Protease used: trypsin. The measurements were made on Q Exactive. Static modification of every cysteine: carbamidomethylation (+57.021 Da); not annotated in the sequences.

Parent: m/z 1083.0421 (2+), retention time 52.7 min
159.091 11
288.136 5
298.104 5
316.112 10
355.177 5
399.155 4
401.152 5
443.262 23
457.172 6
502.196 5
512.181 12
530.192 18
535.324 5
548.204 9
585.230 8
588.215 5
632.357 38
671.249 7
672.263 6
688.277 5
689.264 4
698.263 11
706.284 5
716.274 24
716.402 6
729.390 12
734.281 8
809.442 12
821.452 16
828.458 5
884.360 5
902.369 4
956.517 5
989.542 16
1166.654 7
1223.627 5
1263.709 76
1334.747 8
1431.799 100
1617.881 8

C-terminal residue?
Lysine, K.

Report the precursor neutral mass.
Neutral mass = 2 × (m/z − 1.00728) = 2164.070 Da.

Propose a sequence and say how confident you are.
EGEMTWPAPPIQVSAQPQAK
Match confidence: secure
Next best: none in contention

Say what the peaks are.
1431.799	y14
1263.709	y12
632.357	y12^2
716.274	b6-18
443.262	y4
530.192	b5-18
729.390	y7
809.442	y15^2
159.091	immonium W
316.112	b3
548.204	b5
1617.881	y15
1334.747	y13
734.281	b6
1166.654	y11
716.402	y14^2
535.324	int. PPIQV
706.284	a6
288.136	int. TW
828.458	y8
956.517	y9
355.177	int. WPA
298.104	b3-18
884.360	b8-18
902.369	b8